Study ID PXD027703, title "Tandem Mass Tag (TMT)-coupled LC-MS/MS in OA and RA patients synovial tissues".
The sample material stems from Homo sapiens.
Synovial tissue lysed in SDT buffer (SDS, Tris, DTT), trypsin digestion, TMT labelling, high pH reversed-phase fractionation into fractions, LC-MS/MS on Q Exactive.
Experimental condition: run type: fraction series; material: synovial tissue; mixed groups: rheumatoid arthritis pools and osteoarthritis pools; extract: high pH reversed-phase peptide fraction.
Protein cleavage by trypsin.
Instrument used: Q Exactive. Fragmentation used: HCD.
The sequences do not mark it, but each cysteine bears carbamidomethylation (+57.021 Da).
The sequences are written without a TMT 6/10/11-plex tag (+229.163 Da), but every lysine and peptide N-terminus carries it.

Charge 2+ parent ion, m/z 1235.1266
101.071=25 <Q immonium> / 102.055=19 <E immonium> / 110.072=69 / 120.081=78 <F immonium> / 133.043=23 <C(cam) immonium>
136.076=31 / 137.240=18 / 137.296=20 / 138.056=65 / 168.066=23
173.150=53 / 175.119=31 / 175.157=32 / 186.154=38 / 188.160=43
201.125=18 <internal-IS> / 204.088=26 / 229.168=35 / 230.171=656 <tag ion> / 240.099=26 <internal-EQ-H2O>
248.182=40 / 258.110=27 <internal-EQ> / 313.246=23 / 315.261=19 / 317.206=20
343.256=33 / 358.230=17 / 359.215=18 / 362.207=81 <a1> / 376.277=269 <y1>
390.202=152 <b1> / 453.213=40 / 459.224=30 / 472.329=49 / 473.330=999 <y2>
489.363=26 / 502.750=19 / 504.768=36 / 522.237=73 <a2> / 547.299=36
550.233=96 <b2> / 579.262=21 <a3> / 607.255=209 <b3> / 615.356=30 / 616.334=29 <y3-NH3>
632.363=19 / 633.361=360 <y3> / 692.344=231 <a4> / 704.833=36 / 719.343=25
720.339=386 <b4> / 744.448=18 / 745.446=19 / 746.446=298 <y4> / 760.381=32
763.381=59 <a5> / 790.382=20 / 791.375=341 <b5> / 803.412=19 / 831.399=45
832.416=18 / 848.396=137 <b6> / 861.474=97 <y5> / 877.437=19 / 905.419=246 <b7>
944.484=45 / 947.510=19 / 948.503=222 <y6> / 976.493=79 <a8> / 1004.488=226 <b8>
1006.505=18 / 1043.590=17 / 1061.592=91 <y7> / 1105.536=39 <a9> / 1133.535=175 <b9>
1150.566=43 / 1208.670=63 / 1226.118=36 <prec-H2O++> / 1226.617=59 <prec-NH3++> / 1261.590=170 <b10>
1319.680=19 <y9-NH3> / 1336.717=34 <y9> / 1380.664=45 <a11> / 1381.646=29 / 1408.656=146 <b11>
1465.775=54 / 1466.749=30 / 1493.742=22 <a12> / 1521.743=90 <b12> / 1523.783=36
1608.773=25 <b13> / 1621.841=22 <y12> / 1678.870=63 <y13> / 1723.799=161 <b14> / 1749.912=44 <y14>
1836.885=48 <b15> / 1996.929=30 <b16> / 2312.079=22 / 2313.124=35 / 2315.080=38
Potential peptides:
  CCGLAGGVEQFISDICPK - secure, 99%
Modifications: only the fixed ones | Chemical formula: C100[13C]8H175N25[15N]2O32S3 | Precursor error: +4.8 ppm | Intensity explained: 81% | Bond coverage: 17 of 17 | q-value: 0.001 | Source protein: CD9 antigen (CD9, P21926) | Protein positions: 152-169